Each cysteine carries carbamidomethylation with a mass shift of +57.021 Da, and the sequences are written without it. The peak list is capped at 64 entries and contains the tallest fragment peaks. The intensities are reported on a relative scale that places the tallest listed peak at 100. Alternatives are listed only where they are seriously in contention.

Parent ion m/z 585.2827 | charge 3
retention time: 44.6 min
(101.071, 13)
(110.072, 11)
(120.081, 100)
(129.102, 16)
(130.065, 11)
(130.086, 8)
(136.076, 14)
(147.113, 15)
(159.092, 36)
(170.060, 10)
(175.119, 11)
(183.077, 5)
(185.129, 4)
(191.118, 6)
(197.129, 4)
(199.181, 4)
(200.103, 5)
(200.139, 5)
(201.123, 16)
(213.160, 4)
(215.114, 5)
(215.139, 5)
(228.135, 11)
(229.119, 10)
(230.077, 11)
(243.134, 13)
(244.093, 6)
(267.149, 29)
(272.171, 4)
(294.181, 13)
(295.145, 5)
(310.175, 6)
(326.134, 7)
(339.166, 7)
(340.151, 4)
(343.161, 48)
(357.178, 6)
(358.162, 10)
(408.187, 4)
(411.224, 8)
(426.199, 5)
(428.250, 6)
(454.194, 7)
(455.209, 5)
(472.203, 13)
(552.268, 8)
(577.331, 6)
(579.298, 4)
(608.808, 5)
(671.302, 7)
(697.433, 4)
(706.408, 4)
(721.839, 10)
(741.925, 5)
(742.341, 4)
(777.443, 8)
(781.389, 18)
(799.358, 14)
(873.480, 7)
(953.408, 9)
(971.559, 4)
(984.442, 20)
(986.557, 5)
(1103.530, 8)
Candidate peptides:
1. FFQDLGGAHPSTWYK: strong
Chemical formula: C84H112N20O22; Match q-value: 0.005; Species: Mycobacterium tuberculosis; Observed mass: 1752.826 Da
Assigned peaks: y1 147.113 | y2 310.175 | y6 781.389 | y10 1103.530 | y10^2+ 552.268 | y11^2+ 608.808 | b2 295.145 | y1-H2O 129.102 | y1-NH3 130.086 | y4-H2O 579.298 | y13-NH3^2+ 721.839 | a2 267.149 | internal-LGG 228.135 | internal-DLGG 343.161 | internal-QDL 357.178 | imm. Q 101.071 | imm. H 110.072 | imm. F 120.081 | imm. Y 136.076 | imm. W 159.092
Likely co-fragmented peptide: WGQGAFDDFK (2+, m/z 585.76): y2 294.181 | y5 671.302 | y6 742.341 | y7 799.358 | y9 984.442

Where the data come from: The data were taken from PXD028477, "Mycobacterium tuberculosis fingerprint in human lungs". The study covers Homo sapiens and Mycobacterium tuberculosis H37Rv. Digested with trypsin. MS used: Q Exactive HF-X.